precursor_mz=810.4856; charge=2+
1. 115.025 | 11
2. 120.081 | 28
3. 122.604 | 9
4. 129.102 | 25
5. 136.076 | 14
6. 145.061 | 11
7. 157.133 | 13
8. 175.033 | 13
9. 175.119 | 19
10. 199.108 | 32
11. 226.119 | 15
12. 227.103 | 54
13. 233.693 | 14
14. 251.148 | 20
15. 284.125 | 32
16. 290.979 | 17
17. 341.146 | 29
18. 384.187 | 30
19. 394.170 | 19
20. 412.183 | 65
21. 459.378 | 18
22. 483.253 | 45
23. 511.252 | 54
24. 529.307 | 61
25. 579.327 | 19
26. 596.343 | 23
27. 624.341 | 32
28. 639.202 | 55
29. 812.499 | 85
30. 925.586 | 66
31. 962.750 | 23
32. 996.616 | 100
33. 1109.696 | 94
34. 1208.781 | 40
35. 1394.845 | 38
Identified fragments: 175.119 y1; 199.108 a2; 227.103 b2; 284.125 b3; 341.146 b4; 384.187 a5; 394.170 b5-H2O; 412.183 b5; 511.252 b6; 529.307 y5; 596.343 a7; 624.341 b7; 812.499 y8; 925.586 y9; 996.616 y10; 1109.696 y11; 1208.781 y12
Sequence: PEGGAVLALGLLGPVTR, probability 99%
Calculated mass: 1618.9406 Da | Explained intensity: 68% | Bond coverage: 10 of 16 | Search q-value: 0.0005 | Source protein: Intercellular adhesion molecule 5 (Icam5, Q60625) | Residues: 446-462 | Organism: Mus musculus | Neutral mass: 1618.957 Da | Residues whose order the peaks leave open: P1-E2, G10-L12, G13-T16

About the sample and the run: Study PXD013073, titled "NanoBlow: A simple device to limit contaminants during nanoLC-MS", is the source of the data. Sample organism: Mus musculus. Recorded for this sample: material: brain tryptic digest; dose: 100 ng peptide injected. The proteins were cleaved with trypsin. Setup: Q Exactive, HCD.